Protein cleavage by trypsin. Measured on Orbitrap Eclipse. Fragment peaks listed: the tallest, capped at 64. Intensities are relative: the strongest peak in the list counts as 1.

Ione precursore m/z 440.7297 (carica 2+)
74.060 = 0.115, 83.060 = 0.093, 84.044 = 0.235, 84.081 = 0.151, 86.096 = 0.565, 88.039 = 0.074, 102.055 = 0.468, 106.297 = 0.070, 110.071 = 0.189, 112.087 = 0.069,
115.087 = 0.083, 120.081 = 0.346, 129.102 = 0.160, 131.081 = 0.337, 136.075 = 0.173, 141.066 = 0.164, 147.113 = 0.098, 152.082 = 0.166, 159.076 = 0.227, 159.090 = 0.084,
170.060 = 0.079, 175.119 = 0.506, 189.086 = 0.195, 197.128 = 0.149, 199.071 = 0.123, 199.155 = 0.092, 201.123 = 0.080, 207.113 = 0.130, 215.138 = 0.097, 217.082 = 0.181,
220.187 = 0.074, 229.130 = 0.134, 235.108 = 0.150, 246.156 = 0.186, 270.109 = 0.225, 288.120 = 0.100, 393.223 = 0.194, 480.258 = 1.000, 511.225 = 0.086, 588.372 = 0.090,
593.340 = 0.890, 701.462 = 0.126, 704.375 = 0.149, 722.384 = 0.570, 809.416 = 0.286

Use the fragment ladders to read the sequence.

The 2+ precursor at m/z 440.7297 corresponds to a neutral mass of 879.445 Da.

y ions: C-terminus first, starting mass water plus a proton (19.018):
y1 175.119: +156.101 = R
y2 246.156: +71.037 = A
y3 393.223: +147.067 = F
y4 480.258: +87.035 = S
y5 593.340: +113.082 = L/I
y6 722.384: +129.044 = E
y7 809.416: +87.032 = S
Last y -> MH+ (whole peptide): 71.04 = A

b-ion series, N-terminus onward, starting at 1.007 (a proton):
b2 159.076: +158.069 = a gap (could be A + S, or G + T, in either order)
b3 288.120: +129.044 = E

The spectrum matches ASELSFAR, whose calculated mass is 879.445 Da. Caveat: nothing in these steps tells L from I.

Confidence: 99%
What each peak is:
Imm-E-H2O	84.04
Imm-L/I	86.10
Imm-E	102.06
Imm-R-NH3	112.09
Imm-F	120.08
a2	131.08
b2-H2O	141.07
b2	159.08
y1	175.12
internal SE-CO	189.09
internal SE-H2O	199.07
internal LS	201.12
internal SF-CO	207.11
internal SE	217.08
y2-NH3	229.13
internal SF	235.11
y2	246.16
b3-H2O	270.11
b3	288.12
y3	393.22
y4	480.26
y5	593.34
y6-H2O	704.38
y6	722.38
y7	809.42